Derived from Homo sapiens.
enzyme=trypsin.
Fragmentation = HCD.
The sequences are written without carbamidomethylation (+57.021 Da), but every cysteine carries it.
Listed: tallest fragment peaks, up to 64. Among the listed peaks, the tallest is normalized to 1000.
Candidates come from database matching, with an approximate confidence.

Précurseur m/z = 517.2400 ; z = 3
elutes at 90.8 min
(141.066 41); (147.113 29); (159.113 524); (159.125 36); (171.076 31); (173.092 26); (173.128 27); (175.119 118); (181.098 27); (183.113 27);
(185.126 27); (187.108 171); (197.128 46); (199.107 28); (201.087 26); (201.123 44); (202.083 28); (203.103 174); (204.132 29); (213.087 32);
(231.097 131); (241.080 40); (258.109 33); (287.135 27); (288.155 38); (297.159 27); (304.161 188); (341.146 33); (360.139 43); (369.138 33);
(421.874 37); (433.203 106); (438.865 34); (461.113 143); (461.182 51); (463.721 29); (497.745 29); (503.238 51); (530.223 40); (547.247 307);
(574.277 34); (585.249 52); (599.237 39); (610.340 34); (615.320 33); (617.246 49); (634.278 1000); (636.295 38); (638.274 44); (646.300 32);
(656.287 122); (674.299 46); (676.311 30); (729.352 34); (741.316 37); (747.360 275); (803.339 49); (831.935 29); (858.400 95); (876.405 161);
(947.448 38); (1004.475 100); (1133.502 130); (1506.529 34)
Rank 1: SVTEQ[Deamidated]GAELSNEER - 99%
PTMs: deamidation on Q5; Molecular formula: C61H100N18O29; Calculated monoisotopic mass: 1548.6904 Da; Matched intensity: 77%; Source protein: 14-3-3 protein zeta/delta (YWHAZ, P63104); Taxon: Homo sapiens; Observed mass: 1548.698 Da; Order not fixed by the main ion series: S1-V2, Q5-G6
Peak identities:
(141.066 41) (?); (147.113 29) (?); (159.113 524) (a(2)); (159.125 36) (?); (171.076 31) (?); (173.092 26) (int(AE-CO)); (173.128 27) (int(VT-CO)); (175.119 118) (y(1)); (181.098 27) (?); (183.113 27) (int(VT-H2O));
(185.126 27) (?); (187.108 171) (b(2)); (197.128 46) (?); (199.107 28) (?); (201.087 26) (int(AE)); (201.123 44) (int(VT)); (202.083 28) (int(SN)); (203.103 174) (int(TE-CO)); (204.132 29) (?); (213.087 32) (int(TE-H2O));
(231.097 131) (int(TE)); (241.080 40) (?); (258.109 33) (int(Q[Deamidated]GA)); (287.135 27) (y(2)-NH3); (288.155 38) (b(3)); (297.159 27) (?); (304.161 188) (y(2)); (341.146 33) (?); (360.139 43) (int(TEQ[Deamidated])); (369.138 33) (?);
(421.874 37) (?); (433.203 106) (y(3)); (438.865 34) (?); (461.113 143) (?); (461.182 51) (?); (463.721 29) (?); (497.745 29) (?); (503.238 51) (?); (530.223 40) (y(4)-NH3); (547.247 307) (y(4));
(574.277 34) (?); (585.249 52) (b(6)-H2O); (599.237 39) (?); (610.340 34) (?); (615.320 33) (?); (617.246 49) (y(5)-NH3); (634.278 1000) (y(5)); (636.295 38) (?); (638.274 44) (?); (646.300 32) (a(7));
(656.287 122) (b(7)-H2O); (674.299 46) (b(7)); (676.311 30) (?); (729.352 34) (y(6)-H2O); (741.316 37) (?); (747.360 275) (y(6)); (803.339 49) (b(8)); (831.935 29) (?); (858.400 95) (y(7)-H2O); (876.405 161) (y(7));
(947.448 38) (y(8)); (1004.475 100) (?); (1133.502 130) (y(10)); (1506.529 34) (?)